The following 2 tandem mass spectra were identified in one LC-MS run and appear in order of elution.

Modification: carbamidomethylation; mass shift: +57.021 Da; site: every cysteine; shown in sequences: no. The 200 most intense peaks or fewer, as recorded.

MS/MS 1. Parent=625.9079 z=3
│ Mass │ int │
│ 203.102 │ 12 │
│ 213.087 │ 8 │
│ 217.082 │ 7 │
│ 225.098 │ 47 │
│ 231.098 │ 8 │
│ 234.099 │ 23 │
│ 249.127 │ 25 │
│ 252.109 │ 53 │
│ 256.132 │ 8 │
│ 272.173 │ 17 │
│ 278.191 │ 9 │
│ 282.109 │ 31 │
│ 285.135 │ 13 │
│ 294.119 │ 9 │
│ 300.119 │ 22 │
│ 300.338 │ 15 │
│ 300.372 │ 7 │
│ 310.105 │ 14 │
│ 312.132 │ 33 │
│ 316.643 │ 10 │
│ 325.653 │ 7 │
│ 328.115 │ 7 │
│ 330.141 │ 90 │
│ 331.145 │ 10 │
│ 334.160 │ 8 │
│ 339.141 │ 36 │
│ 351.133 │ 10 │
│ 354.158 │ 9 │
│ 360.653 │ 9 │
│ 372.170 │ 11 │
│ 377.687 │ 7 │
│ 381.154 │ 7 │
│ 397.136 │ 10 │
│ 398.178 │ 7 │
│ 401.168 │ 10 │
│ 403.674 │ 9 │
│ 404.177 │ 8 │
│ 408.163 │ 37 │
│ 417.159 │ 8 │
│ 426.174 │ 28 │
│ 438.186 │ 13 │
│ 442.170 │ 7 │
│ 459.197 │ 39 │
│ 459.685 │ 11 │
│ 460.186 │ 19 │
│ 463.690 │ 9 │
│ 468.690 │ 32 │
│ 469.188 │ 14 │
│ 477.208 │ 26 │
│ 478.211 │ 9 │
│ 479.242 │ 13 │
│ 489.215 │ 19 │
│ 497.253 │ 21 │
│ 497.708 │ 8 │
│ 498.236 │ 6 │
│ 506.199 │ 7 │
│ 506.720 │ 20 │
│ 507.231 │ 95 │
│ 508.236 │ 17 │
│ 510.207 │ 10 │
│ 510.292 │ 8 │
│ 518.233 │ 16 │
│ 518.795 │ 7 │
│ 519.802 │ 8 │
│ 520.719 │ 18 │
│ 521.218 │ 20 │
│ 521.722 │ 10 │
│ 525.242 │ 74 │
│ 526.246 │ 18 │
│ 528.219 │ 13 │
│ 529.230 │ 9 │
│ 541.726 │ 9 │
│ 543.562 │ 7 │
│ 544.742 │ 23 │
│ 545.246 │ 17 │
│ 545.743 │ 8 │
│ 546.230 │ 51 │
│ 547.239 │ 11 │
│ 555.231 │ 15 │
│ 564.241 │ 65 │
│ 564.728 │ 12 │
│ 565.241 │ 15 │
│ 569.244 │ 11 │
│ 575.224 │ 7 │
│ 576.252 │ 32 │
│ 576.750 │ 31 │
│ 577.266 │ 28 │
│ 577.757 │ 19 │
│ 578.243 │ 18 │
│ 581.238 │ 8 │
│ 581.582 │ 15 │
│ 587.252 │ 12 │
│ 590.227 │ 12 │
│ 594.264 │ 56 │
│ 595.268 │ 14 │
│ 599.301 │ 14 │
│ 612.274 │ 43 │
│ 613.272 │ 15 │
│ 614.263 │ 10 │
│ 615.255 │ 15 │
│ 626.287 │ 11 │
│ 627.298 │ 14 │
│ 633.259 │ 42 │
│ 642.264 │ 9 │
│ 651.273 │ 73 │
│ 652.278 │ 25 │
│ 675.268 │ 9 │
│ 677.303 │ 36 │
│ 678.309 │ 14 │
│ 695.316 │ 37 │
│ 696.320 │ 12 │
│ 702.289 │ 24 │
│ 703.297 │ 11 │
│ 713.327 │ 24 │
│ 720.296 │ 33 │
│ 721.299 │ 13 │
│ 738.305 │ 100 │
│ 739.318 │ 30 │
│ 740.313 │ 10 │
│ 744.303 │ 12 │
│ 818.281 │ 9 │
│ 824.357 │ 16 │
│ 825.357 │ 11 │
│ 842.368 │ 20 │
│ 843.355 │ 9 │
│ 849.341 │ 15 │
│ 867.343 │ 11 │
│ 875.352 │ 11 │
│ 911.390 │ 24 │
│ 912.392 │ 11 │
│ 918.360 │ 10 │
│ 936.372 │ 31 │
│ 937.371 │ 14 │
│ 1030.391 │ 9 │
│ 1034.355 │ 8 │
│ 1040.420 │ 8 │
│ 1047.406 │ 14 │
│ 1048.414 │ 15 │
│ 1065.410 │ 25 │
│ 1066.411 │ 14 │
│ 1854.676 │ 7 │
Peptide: GGHSSVSTES[Phospho]ESSSFHSS
Reliability: 95%
Fragment annotation: 738.305 y7, 507.231 b6-H2O, 330.141 y3, 525.242 b6, 651.273 y6, 564.241 y5, 594.264 b7-H2O, 252.109 b3, 546.230 y5-H2O, 225.098 internal HS, 612.274 b7, 633.259 y6-H2O, 459.197 y4-H2O, 695.316 b8-H2O, 408.163 b5-H2O, 339.141 b4, 720.296 y7-H2O, 312.132 y3-H2O, 468.690 y9-H3PO4^2+, 936.372 y9-H3PO4, 426.174 b5, 477.208 y4, 1065.410 y10-H3PO4, 652.278 y6 13C, 713.327 b8, 911.390 b10-H3PO4, 234.099 b3-H2O, 521.218 b11-H3PO4^2+ 13C, 842.368 b9, 520.719 b11-H3PO4^2+, 526.246 b6 13C, 508.236 b6-H2O 13C, 824.357 b9-H2O, 565.241 y5 13C, 613.272 b7 13C, 849.341 y8-H2O, 1066.411 y10-H3PO4 13C, 937.371 y9-H3PO4 13C, 595.268 b7-H2O 13C, 469.188 y9-H3PO4^2+ 13C, 285.135 internal FH, 721.299 y7-H2O 13C, 696.320 b8-H2O 13C, 203.102 internal TE-CO, 825.357 b9-H2O 13C, 372.170 internal SFH, 867.343 y8, 912.392 b10-H3PO4 13C, 331.145 y3 13C, 521.722 b11-H3PO4^2+ 13C2, 354.158 internal SFH-H2O, 478.211 y4 13C, 360.653 y7-H2O^2+, 1034.355 y9, 231.098 internal TE, 213.087 internal TE-H2O, 1040.420 b11-H3PO4, 217.082 internal ES, 398.178 a5

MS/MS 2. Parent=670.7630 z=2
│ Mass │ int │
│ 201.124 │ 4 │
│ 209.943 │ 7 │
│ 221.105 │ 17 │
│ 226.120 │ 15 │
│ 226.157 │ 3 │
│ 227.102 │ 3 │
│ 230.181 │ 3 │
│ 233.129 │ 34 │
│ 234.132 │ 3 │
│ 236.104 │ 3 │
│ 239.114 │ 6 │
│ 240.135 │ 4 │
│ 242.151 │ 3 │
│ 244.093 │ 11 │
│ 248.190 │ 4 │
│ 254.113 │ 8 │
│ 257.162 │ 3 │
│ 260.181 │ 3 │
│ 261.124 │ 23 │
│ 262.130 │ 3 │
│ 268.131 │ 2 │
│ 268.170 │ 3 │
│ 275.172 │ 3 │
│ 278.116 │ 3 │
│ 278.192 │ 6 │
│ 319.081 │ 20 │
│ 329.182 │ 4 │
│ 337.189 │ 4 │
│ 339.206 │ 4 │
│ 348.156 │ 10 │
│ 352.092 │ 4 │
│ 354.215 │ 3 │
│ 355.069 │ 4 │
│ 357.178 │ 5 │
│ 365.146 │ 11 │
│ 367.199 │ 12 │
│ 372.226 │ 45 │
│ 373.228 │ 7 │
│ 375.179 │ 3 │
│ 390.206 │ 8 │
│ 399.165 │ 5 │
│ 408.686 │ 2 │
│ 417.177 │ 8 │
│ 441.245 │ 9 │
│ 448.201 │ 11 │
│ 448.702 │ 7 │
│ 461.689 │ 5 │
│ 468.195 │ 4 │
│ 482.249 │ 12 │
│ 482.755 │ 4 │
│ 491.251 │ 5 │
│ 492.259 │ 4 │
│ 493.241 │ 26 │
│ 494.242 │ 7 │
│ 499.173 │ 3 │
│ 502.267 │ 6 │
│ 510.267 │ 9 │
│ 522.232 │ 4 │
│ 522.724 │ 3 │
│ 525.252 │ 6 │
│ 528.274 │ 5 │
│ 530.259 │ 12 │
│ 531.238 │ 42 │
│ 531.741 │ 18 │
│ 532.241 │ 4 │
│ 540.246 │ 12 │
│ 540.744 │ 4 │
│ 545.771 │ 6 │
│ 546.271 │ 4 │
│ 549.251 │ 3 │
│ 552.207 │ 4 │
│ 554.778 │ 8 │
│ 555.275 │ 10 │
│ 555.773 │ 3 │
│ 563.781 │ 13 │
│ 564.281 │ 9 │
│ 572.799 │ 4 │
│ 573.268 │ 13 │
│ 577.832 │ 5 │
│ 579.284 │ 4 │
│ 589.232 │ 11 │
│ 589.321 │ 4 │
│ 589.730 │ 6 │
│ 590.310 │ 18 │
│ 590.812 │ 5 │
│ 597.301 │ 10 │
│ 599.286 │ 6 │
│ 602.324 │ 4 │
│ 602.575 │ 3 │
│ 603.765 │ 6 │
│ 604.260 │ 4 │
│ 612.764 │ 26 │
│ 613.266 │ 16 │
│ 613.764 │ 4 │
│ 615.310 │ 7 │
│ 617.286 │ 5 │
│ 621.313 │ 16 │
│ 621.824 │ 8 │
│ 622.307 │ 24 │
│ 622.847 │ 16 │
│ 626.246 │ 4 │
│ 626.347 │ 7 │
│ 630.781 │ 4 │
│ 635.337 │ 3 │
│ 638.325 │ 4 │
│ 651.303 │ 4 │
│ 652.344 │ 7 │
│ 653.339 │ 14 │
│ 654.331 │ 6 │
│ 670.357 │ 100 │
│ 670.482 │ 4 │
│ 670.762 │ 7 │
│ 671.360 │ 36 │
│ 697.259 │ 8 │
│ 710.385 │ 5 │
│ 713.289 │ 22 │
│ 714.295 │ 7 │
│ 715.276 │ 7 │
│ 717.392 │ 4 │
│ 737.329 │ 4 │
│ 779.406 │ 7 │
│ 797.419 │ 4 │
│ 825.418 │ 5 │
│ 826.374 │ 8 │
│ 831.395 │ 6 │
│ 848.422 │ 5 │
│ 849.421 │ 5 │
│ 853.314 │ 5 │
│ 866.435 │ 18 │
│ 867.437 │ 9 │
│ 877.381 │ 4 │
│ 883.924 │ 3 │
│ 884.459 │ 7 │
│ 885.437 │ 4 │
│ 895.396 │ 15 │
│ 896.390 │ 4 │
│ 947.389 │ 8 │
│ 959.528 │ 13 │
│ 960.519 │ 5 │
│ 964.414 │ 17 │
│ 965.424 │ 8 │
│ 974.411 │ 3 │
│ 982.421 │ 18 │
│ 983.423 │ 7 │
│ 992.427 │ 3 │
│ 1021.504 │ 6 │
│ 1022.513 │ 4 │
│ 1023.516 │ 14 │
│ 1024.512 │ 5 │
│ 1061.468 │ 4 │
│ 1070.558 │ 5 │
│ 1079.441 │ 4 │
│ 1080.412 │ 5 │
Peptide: YPSS[Phospho]ISSS[Phospho]PQK
Reliability: 95%
Fragment annotation: 372.226 y3, 233.129 a2, 261.124 b2, 713.289 y6, 982.421 y9-H3PO4, 895.396 y8-H3PO4, 530.259 b5-H3PO4, 540.246 y10-H3PO4^2+, 448.201 y8-H3PO4^2+, 589.232 y10^2+, 348.156 b3, 441.245 y4-H3PO4, 417.177 b4-H3PO4, 826.374 y7, 697.259 b6-H2O, 983.423 y9-H3PO4 13C, 373.228 y3 13C, 615.310 y6-H3PO4, 448.702 y8-H3PO4^2+ 13C, 715.276 b6, 670.762 p^2+, 714.295 y6 13C, 589.730 y10^2+ 13C, 1080.412 y9, 528.274 y5-H3PO4, 540.744 y10-H3PO4^2+ 13C, 352.092 internal PSS[Phospho], 552.207 internal PSS[Phospho]IS, 234.132 a2 13C, 354.215 y3-H2O, 257.162 y2-H2O, 262.130 b2 13C, 275.172 y2

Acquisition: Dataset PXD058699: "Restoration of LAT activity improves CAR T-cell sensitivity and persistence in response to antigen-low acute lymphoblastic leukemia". Sample source (organism): Homo sapiens. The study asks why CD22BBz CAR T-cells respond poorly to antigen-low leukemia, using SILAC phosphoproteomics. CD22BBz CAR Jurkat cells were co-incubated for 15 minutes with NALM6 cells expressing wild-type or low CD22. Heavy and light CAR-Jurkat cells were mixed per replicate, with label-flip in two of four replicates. Experimental condition: strain: Jurkat (CD22BBz CAR clone) co-incubated with NALM6; material: cells; time: 15 min co-incubation; extract: phosphopeptides (TiO2 and Fe-NTA enrichment); fraction: high pH fraction 11. Protein digestion was performed with trypsin. The mass spectrometer used was Q Exactive HF-X, with HCD as the fragmentation method.